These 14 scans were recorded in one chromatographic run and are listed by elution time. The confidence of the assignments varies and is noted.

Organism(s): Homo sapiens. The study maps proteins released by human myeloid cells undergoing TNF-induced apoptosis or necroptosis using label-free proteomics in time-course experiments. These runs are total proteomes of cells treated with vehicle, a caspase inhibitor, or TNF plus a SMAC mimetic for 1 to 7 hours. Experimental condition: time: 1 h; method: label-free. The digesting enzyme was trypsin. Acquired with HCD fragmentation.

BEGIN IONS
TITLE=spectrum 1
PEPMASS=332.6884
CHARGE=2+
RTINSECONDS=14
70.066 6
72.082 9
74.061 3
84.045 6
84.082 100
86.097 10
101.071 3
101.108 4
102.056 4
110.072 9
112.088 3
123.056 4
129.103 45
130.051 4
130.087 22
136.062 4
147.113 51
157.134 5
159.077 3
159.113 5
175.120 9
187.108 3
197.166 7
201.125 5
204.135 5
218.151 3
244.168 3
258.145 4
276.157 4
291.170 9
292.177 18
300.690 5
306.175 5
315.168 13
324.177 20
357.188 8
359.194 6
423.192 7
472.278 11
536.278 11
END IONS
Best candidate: unidentified

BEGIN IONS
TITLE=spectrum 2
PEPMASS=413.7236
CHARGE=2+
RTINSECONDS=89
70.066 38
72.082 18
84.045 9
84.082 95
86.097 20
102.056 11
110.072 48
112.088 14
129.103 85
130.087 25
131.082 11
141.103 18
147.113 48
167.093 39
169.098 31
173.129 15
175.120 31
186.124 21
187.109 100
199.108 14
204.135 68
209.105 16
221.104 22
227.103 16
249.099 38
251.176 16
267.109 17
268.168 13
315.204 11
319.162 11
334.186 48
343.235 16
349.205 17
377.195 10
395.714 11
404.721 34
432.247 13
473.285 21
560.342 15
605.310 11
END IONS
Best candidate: none found

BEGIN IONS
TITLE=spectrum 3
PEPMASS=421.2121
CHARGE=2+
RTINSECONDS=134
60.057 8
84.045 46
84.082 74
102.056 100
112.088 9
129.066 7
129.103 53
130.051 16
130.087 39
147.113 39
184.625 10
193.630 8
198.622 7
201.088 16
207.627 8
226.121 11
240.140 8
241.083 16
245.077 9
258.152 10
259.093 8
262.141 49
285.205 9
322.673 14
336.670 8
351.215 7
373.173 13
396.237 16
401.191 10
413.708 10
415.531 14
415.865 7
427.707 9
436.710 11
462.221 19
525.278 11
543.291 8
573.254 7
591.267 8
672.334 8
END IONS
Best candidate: unknown

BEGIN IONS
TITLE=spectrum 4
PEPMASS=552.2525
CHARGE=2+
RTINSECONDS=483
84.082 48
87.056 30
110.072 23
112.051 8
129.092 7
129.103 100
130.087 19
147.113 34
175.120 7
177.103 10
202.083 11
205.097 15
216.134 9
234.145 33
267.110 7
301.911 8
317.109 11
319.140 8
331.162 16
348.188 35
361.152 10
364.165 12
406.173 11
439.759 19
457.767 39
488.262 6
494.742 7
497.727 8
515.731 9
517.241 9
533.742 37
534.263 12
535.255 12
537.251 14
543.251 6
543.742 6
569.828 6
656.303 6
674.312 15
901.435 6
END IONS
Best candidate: DSNLHSSTDK
Estimated probability: 95%
Explained intensity: 47%
Cleavages seen: 6 of 9
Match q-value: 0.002
Protein match: MAP7 domain-containing protein 3 (MAP7D3, Q8IWC1)
Species: Homo sapiens
Ion assignments: 84.082 = immonium K-NH3, 87.056 = immonium N, 110.072 = immonium H, 129.103 = y1-H2O, 130.087 = y1-NH3, 147.113 = y1, 317.109 = b3, 494.742 = y9²⁺, 537.251 = y5, 543.251 = precursor-H2O²⁺, 543.742 = precursor-NH3²⁺, 656.303 = y6-H2O, 674.312 = y6, 901.435 = y8

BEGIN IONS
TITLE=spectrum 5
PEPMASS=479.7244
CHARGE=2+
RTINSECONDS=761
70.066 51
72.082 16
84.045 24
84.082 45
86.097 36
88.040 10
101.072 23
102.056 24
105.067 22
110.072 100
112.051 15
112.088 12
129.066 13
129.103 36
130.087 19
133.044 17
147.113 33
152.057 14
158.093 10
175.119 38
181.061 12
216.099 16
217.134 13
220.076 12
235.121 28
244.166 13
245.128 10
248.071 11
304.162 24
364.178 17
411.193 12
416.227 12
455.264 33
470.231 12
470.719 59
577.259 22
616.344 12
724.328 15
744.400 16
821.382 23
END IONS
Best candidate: HPFSGEER
Estimated probability: 85%
Explained intensity: 52%
Cleavages seen: 5 of 7
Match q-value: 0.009
Protein match: A-kinase anchor protein 13 (AKAP13, Q12802)
Species: Homo sapiens
Ion assignments: 70.066 = immonium P, 84.045 = immonium E-H2O, 102.056 = immonium E, 110.072 = immonium H, 112.088 = immonium R-NH3, 158.093 = y1-NH3, 175.119 = y1, 217.134 = int PF-CO, 235.121 = b2, 245.128 = int PF, 304.162 = y2, 364.178 = b3-H2O, 411.193 = y7²⁺, 470.719 = precursor-H2O²⁺, 577.259 = y5, 724.328 = y6, 821.382 = y7

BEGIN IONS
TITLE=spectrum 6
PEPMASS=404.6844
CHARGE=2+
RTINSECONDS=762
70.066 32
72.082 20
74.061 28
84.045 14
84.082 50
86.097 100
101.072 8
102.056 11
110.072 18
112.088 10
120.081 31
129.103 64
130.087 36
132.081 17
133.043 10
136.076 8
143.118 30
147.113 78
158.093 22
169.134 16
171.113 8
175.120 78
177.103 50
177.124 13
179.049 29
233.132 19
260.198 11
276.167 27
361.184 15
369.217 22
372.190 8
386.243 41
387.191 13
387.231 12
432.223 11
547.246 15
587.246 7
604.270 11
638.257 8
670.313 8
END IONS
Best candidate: unidentified

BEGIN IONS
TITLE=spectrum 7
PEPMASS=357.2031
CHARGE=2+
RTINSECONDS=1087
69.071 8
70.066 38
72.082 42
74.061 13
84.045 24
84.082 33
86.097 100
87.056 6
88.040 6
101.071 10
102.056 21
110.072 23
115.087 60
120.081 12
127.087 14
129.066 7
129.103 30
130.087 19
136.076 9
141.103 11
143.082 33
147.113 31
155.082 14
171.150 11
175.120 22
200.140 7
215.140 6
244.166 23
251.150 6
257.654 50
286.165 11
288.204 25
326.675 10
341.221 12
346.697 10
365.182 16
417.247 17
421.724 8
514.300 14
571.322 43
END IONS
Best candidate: AAGPELR
Estimated probability: 70%
Ion assignments: 70.066 = immonium P, 84.045 = immonium E-H2O, 86.097 = immonium L/I, 101.071 = int AG-CO, 102.056 = immonium E, 115.087 = a2, 127.087 = int GP-CO, 129.066 = int AG, 143.082 = b2, 155.082 = int GP, 175.120 = y1, 257.654 = y4²⁺, 286.165 = y5²⁺, 288.204 = y2, 417.247 = y3, 514.300 = y4, 571.322 = y5

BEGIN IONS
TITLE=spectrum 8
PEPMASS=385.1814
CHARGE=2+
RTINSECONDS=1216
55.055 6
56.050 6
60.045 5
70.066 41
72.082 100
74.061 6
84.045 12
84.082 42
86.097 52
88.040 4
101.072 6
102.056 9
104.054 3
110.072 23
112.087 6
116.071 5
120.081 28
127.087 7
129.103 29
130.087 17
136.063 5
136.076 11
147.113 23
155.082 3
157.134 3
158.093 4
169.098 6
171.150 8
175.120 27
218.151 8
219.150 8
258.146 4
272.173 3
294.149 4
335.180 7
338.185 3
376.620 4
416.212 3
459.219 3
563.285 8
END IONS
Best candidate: no peptide assigned

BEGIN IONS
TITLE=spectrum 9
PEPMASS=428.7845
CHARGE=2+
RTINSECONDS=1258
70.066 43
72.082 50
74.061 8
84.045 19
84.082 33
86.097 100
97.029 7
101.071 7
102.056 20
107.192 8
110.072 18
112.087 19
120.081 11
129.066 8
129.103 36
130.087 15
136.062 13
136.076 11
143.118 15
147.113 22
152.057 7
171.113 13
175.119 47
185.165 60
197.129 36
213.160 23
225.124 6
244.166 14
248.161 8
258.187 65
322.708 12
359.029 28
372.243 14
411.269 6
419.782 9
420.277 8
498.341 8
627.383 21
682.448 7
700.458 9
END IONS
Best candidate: none found

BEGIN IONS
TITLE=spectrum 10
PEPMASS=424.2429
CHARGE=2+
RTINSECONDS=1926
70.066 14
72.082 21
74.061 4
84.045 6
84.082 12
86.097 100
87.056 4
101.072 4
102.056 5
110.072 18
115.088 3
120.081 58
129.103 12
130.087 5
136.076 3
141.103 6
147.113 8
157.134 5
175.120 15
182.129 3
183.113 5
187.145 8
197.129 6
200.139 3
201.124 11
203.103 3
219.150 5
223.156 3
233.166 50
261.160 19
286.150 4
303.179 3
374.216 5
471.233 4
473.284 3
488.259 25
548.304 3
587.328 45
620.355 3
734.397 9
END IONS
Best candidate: LFVNAQR
Estimated probability: 95%
Explained intensity: 71%
Cleavages seen: 6 of 6
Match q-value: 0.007
Protein match: Rab3 GTPase-activating protein catalytic subunit (RAB3GAP1, Q15042)
Species: Homo sapiens
Ion assignments: 72.082 = immonium V, 84.045 = immonium Q-NH3, 86.097 = immonium L/I, 87.056 = immonium N, 101.072 = immonium Q, 120.081 = immonium F, 175.120 = y1, 233.166 = a2, 261.160 = b2, 286.150 = y2-NH3, 303.179 = y2, 374.216 = y3, 471.233 = y4-NH3, 488.259 = y4, 587.328 = y5, 734.397 = y6

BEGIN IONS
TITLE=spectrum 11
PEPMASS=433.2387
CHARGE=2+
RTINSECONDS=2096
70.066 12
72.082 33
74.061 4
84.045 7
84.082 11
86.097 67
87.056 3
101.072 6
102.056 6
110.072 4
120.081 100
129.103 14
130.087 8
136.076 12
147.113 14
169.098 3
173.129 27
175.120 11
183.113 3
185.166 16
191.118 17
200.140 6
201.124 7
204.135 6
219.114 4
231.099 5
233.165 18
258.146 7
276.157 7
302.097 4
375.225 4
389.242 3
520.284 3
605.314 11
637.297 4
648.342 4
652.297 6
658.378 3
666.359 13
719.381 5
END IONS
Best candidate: FITEVEK
Estimated probability: 75%
Ion assignments: 72.082 = immonium V, 74.061 = immonium T, 84.045 = immonium E-H2O, 84.082 = immonium K-NH3, 86.097 = immonium L/I, 102.056 = immonium E, 120.081 = immonium F, 129.103 = y1-H2O, 130.087 = y1-NH3, 147.113 = y1, 231.099 = int TE, 233.165 = a2, 258.146 = y2-H2O, 276.157 = y2, 375.225 = y3, 605.314 = y5

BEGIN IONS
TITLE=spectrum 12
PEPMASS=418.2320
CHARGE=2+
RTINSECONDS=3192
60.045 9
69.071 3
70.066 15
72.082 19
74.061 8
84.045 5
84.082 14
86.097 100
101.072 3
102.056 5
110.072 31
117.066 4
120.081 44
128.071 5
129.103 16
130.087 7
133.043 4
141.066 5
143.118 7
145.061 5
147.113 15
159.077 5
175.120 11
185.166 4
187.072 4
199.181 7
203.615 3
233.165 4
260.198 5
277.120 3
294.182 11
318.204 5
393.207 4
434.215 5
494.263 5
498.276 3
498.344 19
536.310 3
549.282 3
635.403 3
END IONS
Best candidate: GEIFELK
Estimated probability: 50%
Ion assignments: 84.045 = immonium E-H2O, 84.082 = immonium K-NH3, 86.097 = immonium L/I, 102.056 = immonium E, 120.081 = immonium F, 129.103 = y1-H2O, 130.087 = y1-NH3, 147.113 = y1, 159.077 = a2, 187.072 = b2, 260.198 = y2, 277.120 = int FE, 536.310 = y4

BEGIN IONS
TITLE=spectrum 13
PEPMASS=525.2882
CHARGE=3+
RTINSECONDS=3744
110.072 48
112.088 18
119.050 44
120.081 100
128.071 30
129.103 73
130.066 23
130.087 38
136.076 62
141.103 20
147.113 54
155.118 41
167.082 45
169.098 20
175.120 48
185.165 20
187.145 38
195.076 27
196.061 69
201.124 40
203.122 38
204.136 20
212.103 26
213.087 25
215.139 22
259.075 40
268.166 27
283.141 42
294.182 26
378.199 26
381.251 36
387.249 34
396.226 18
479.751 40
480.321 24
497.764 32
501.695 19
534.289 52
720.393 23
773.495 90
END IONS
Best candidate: no confident match

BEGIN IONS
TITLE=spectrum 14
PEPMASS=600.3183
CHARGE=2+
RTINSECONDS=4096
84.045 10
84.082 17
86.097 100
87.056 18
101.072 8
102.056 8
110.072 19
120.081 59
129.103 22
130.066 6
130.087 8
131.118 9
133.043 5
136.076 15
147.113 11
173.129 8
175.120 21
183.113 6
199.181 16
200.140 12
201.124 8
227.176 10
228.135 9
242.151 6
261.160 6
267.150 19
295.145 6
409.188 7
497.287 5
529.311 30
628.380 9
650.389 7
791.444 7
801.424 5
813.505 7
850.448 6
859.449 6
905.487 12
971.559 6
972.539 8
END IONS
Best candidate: FFNYVPSGIR
Estimated probability: 65%
Ion assignments: 86.097 = immonium L/I, 87.056 = immonium N, 120.081 = immonium F, 136.076 = immonium Y, 175.120 = y1, 267.150 = a2, 295.145 = b2, 409.188 = b3, 529.311 = y5, 628.380 = y6, 791.444 = y7, 905.487 = y8